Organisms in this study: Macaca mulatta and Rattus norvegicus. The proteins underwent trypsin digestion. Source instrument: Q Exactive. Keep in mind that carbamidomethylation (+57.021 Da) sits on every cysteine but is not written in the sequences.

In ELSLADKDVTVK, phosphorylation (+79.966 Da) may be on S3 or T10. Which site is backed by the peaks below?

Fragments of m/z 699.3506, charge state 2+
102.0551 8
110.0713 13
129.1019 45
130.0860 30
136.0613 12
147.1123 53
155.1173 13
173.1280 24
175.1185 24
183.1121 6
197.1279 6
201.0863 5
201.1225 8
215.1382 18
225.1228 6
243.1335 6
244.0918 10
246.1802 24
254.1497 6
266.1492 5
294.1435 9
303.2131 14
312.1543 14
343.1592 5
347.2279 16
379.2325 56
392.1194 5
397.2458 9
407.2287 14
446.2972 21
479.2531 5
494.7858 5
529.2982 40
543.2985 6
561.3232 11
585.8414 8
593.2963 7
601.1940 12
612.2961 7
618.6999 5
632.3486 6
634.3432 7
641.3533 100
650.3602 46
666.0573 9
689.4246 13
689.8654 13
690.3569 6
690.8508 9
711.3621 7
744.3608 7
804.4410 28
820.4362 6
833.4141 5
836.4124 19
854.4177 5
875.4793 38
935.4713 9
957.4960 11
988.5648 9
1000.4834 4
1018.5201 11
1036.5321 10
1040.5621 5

Supporting ion data: y4 at 446.2972, y7 at 804.4410 and y8 at 875.4793. Fit: S3, not T10. Site assignment: S3 (ELS[Phospho]LADKDVTVK).

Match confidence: 0.99
Annotation:
a1: 102.0551
y1-H2O: 129.1019
y1-NH3: 130.0860
y1: 147.1123
int. VT-CO: 173.1280
int. VT-H2O: 183.1121
int. VT: 201.1225
a2: 215.1382
b2-H2O: 225.1228
b2: 243.1335
y2: 246.1802
b3-H3PO4: 312.1543
y3: 347.2279
b3-H2O: 392.1194
y4: 446.2972
y9^2: 494.7858
y10-H3PO4^2: 529.2982
y5: 561.3232
y11-H3PO4^2: 585.8414
parent-H3PO4^2: 650.3602
y7: 804.4410
b8-H3PO4: 854.4177
y8: 875.4793
y9: 988.5648